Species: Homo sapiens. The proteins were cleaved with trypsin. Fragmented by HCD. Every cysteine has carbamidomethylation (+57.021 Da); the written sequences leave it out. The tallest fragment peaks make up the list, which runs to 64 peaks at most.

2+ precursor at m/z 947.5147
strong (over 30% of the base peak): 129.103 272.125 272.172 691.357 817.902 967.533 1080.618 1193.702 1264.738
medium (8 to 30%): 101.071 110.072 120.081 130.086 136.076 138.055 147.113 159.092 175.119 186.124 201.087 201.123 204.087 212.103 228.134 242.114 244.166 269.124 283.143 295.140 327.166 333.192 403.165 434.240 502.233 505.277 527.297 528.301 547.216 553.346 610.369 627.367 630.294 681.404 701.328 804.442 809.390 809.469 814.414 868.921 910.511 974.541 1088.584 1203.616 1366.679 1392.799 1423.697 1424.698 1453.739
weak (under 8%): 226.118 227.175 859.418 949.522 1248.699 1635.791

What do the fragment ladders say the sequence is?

The precursor at m/z 947.5147 with charge 2+ has a neutral mass of 1893.015 Da.

The y series goes from the C-terminus, and its starting value is water plus a proton (19.018):
y1 175.119: +156.101 = R
y2 272.172: +97.053 = P
y(n) 553.346: +281.174 = a gap that this step does not resolve
y(n) 610.369: +57.023 = G
y(n) 681.404: +71.035 = A
y(n) 809.469: +128.065 = Q
y(n) 910.511: +101.042 = T
y(n) 967.533: +57.022 = G
y(n) 1080.618: +113.085 = L/I
y(n) 1193.702: +113.084 = L/I
y(n) 1264.738: +71.036 = A
y(n) 1392.799: +128.061 = Q
What remains between the final y ion and the whole peptide (MH+)? 501.22 = a gap that this step does not resolve

For the b series, read from the N-terminus and start from a proton (1.007):
b2 201.087: +200.080 = a gap that fits A + E (order open)
b3 272.125: +71.038 = A
b4 403.165: +131.040 = M
b5 502.233: +99.068 = V
b6 630.294: +128.061 = Q
b7 701.328: +71.034 = A
b8 814.414: +113.086 = L/I

Combined: <gap 200.080>AMVQALLGTQAG<gap 281.174>PR. These steps give only the mass of each gap. L = Leu or Ile.

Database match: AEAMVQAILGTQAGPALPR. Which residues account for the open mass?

200.080 Da is AE, whose residues add up to 200.080.
281.174 Da is PAL, whose residues add up to 281.174.
Total: 1893.014 Da calculated, 1893.015 Da from the precursor.

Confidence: 99%
Assignments: y10 (967.53), y11 (1080.62), y2 (272.17), y12 (1193.70), y13 (1264.74), b3 (272.13), y14 (1392.80), y6 (610.37), y5 (553.35), y7 (681.40), b4 (403.17), y1 (175.12), b7 (701.33), y9 (910.51), b2 (201.09), b5 (502.23), y8 (809.47), b6 (630.29), b8 (814.41), internal VQ (228.13), Imm-Q (101.07), internal IL (227.18), internal AGP (226.12), y10-H2O (949.52)